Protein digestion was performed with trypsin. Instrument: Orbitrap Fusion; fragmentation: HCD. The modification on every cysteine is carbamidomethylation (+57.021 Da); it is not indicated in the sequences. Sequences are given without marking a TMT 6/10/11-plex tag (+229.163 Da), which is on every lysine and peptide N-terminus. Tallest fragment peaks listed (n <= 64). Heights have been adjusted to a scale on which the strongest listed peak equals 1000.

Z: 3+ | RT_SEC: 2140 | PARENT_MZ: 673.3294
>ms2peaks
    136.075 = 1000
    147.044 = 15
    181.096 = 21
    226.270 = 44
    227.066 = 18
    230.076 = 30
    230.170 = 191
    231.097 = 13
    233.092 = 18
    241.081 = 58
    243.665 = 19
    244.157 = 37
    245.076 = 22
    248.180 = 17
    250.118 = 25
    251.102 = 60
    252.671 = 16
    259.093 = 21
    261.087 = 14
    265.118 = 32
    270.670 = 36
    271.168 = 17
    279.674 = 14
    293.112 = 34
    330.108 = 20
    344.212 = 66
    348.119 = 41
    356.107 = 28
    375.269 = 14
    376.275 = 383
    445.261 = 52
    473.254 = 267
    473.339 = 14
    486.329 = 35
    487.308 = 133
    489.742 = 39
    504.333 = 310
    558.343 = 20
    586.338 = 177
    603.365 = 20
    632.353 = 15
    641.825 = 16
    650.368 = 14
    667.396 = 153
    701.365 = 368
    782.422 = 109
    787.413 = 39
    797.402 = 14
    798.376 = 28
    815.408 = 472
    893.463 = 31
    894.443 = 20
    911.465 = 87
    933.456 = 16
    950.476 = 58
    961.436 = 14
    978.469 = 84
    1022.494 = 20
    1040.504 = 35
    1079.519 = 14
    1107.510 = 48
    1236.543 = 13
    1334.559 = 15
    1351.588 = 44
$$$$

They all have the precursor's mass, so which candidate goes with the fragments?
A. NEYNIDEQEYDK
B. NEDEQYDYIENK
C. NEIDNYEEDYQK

The answer is C. The b and y ions that match come to 7 for A, 3 for B and 15 for C.

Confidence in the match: 99%
What each peak is:
- 136.08: immonium Y
- 227.07: int(ED-18)
- 230.08: int(DN)
- 230.17: tag ion
- 231.10: int(EE-28)
- 241.08: int(EE-18)
- 244.16: y2-17(2+)
- 245.08: int(ED)
- 252.67: y2(2+)
- 259.09: int(EE)
- 265.12: int(YE-28)
- 293.11: int(YE)
- 344.21: b1
- 376.28: y1
- 445.26: a2
- 473.25: b2
- 487.31: y2-17
- 504.33: y2
- 558.34: a3
- 586.34: b3
- 650.37: y3-17
- 667.40: y3
- 701.37: b4
- 782.42: y4
- 787.41: a5
- 797.40: b5-18
- 798.38: b5-17
- 815.41: b5
- 894.44: y5-17
- 911.47: y5
- 950.48: a6
- 961.44: b6-17
- 978.47: b6
- 1022.49: y6-18
- 1040.50: y6
- 1079.52: a7
- 1107.51: b7
- 1334.56: b9-17
- 1351.59: b9